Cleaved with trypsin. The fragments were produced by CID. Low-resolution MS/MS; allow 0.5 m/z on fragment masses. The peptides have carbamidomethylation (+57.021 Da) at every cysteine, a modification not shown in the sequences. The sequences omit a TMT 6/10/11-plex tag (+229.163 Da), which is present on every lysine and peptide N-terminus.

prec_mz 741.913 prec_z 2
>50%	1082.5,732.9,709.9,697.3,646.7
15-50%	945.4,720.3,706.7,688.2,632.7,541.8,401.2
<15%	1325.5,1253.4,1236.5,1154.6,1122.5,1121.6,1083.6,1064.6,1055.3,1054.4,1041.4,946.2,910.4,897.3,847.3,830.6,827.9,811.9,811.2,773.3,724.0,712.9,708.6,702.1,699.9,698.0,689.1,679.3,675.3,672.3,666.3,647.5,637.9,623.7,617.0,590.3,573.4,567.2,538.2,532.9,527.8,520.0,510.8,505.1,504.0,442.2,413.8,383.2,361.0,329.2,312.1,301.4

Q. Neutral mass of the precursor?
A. (m/z − 1.00728) × 2 = 1481.811 Da.

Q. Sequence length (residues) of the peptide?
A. It contains 12 residues.

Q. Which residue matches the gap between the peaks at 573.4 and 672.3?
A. Gap of 98.9 observed, consistent with residue mass 99.1 for valine (V).

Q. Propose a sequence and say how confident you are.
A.
- VIMVTGDHPITA [0.99]

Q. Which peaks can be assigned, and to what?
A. b1 = 329.2 | y4-H2O = 383.2 | y4 = 401.2 | b2 = 442.2 | y5 = 538.2 | b8 2+ = 541.8 | b3 = 573.4 | b9 2+ = 590.3 | b10-H2O 2+ = 637.9 | b10 2+ = 646.7 | b4 = 672.3 | b11 2+ = 697.3 | prec-H2O 2+ = 732.9 | y9 = 910.4 | b7 = 945.4 | b7 M+1 = 946.2 | y10 = 1041.4 | b8-H2O = 1064.6 | b8 = 1082.5 | b8 M+1 = 1083.6 | y11 = 1154.6

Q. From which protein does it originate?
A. Sodium/potassium-transporting ATPase subunit alpha-1 (Atp1a1, Q8VDN2), residues 613 to 624 (shared; other genes: 5).